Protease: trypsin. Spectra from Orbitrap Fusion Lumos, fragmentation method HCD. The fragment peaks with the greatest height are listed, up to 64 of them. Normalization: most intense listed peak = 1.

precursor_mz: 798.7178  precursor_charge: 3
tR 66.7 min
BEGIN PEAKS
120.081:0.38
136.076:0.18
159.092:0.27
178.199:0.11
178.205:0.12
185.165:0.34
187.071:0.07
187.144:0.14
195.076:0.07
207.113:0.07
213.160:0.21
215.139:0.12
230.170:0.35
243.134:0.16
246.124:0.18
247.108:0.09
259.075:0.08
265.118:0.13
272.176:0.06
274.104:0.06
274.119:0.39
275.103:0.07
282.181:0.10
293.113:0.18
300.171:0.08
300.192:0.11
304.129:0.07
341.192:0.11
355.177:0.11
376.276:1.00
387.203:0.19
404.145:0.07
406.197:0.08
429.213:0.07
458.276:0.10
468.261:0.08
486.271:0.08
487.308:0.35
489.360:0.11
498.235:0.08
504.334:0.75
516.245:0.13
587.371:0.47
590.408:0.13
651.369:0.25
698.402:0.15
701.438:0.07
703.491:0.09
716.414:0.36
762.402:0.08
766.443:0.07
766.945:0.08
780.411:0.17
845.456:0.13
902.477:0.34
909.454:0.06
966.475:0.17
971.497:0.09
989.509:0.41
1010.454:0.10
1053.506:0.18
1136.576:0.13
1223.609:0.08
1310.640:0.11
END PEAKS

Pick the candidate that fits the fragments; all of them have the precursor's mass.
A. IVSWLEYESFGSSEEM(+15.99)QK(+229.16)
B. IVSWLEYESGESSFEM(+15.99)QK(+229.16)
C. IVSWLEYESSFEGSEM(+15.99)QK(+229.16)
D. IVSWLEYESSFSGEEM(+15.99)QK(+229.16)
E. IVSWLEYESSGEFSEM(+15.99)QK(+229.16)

D. b and y ion matches: 8 for A, 7 for B, 8 for C, 10 for D and 7 for E.

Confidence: high
What each peak is: 376.276 y1+; 504.334 y2+; 587.371 y3-CH4SO+; 989.509 y7-CH4SO+; 274.119 internal-SW; 120.081 immonium F; 716.414 y4-CH4SO+; 487.308 y2-NH3+; 230.170 tag ion; 185.165 a2+; 902.477 y6-CH4SO+; 159.092 immonium W; 651.369 y3+; 213.160 b2+; 387.203 internal-SWL; 1053.506 y7+; 293.113 internal-EY; 136.076 immonium Y; 246.124 internal-SW-CO; 780.411 y4+; 966.475 y6+; 243.134 internal-LE; 265.118 internal-EY-CO; 1136.576 y8-CH4SO+; 845.456 y5-CH4SO+; 516.245 internal-SWLE; 215.139 internal-LE-CO; 1310.640 y10-CH4SO+; 300.192 b3+; 458.276 a4+; 282.181 b3-H2O+; 300.171 internal-WL; 406.197 internal-LEY; 486.271 b4+; 1223.609 y9-CH4SO+; 762.402 y4-H2O+; 468.261 b4-H2O+; 275.103 internal-EY-H2O; 187.071 internal-GE; 429.213 internal-WLE; 274.104 internal-SGE; 272.176 internal-WL-CO; 909.454 y5+